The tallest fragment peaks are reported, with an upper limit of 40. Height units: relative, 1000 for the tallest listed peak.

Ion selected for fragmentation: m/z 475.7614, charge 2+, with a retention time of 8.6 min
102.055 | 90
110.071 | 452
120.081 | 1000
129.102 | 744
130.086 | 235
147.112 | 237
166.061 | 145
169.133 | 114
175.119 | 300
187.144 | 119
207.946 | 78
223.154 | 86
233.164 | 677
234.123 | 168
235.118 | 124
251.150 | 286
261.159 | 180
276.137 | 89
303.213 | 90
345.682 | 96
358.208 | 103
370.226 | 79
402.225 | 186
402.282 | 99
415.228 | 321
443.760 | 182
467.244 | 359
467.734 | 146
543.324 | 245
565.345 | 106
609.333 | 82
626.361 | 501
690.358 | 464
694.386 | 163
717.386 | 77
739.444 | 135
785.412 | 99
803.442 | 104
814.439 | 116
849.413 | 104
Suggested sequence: FLM[Oxidation]KGPNK (firm)
Elemental formula: C43H71N11O11S; Monoisotopic mass: 949.5055 Da; Bond coverage: 7 of 7; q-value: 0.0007; Stretches of unproven order: none
Identified fragments: immonium F at 120.081; y1-H2O at 129.102; a2 at 233.164; y6-CH4SO at 626.361; b6 at 690.358; p-NH3 2+ at 467.244; y4 at 415.228; y5 at 543.324; y1 at 147.112; y1-NH3 at 130.086; y7 2+ at 402.225; p-CH4SO 2+ at 443.760; b2 at 261.159; y7-CH4SO at 739.444; y7 at 803.442; y3 at 358.208; b6 2+ at 345.682; internal M[Oxidation]K at 276.137; y7-CH4SO 2+ at 370.226

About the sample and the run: Derived from Homo sapiens. Experimental condition: material: right atrium biopsy; clinical group: mitral valve regurgitation; fraction: 9. Digestion was done with trypsin. The fragmentation method was HCD, and the measurements were made on Q Exactive.